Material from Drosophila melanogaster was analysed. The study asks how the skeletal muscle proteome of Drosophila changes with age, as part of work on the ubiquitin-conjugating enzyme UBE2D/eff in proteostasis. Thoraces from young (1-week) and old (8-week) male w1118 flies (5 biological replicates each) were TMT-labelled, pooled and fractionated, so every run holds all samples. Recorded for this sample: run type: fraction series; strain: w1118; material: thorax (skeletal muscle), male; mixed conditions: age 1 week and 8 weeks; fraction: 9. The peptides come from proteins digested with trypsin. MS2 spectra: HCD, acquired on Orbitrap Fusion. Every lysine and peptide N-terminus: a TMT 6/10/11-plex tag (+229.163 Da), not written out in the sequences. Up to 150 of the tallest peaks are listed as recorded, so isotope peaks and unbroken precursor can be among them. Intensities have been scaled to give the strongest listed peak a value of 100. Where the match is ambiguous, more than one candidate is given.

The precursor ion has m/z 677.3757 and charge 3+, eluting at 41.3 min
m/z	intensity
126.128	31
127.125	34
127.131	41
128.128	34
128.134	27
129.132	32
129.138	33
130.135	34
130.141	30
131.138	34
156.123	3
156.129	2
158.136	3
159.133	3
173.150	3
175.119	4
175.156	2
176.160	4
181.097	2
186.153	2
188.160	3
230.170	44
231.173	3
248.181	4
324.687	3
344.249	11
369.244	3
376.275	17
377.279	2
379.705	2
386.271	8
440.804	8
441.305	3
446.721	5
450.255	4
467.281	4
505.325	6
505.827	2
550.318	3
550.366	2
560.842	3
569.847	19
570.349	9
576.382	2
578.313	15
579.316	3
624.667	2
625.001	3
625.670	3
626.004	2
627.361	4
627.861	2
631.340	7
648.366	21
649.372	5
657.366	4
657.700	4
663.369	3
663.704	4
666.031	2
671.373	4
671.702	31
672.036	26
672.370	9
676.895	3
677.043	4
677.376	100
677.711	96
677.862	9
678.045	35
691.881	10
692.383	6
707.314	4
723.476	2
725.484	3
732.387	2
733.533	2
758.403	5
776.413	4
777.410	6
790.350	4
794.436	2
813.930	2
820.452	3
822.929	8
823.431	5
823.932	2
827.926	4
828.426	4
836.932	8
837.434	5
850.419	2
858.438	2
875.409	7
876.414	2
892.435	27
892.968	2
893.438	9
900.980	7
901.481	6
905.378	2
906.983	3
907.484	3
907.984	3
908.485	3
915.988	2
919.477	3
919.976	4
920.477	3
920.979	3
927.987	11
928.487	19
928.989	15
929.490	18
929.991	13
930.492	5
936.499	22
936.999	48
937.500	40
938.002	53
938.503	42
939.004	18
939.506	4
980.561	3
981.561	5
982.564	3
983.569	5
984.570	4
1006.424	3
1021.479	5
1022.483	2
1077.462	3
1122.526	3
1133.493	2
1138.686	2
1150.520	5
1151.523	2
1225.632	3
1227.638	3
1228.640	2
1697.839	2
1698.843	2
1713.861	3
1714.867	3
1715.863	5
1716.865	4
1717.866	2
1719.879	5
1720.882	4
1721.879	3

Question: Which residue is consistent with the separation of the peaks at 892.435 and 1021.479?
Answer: Observed difference: 129.044. Matching residue: glutamate (E). Residue mass: 129.043.

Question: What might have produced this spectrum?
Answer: RFDEDEEFKK
Estimated probability: 99%
Other possibilities: none found

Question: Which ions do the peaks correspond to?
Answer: 677.376 p^3, 677.711 p^3 13C, 230.170 whole tag, 127.131 reporter ion, 678.045 p^3 13C2, 131.138 reporter ion, 130.135 reporter ion, 128.128 reporter ion, 127.125 reporter ion, 129.138 reporter ion, 129.132 reporter ion, 671.702 p-NH3^3, 126.128 reporter ion, 130.141 reporter ion, 128.134 reporter ion, 892.435 b5, 672.036 p-NH3^3 13C, 648.366 b3, 569.847 y5^2, 376.275 y1, 691.881 y7^2, 672.370 p-NH3^3 13C2, 570.349 y5^2 13C, 893.438 b5 13C, 440.804 y3^2, 386.271 b1, 822.929 y9^2, 875.409 b5-NH3, 631.340 b3-NH3, 692.383 y7^2 13C, 777.410 b4, 505.325 y4^2, 446.721 b5^2, 823.431 y9^2 13C, 649.372 b3 13C, 1150.520 b7, 1021.479 b6, 828.426 b9^2 13C, 627.361 y6^2, 827.926 b9^2, 671.373 p-H2O^3, 1122.526 a7, 441.305 y3^2 13C, 324.687 b3^2, 231.173 whole tag 13C, 560.842 y5-H2O^2, 733.533 y2, 876.414 b5-NH3 13C, 813.930 y9-H2O^2, 377.279 y1 13C, 505.827 y4^2 13C, 1151.523 b7 13C, 627.861 y6^2 13C, 1138.686 y5, 823.932 y9^2 13C2, 1022.483 b6 13C, 1133.493 b7-NH3

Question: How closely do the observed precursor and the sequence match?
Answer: Compared with the calculated m/z (677.3769), the error amounts to -1.8 ppm.

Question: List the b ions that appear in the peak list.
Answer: b1, b3, b4, b5, b6, b7 and b9.

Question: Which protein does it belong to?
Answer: Probable arginine--tRNA ligase, cytoplasmic (ArgRS, Q9VXN4), residues 283 to 292.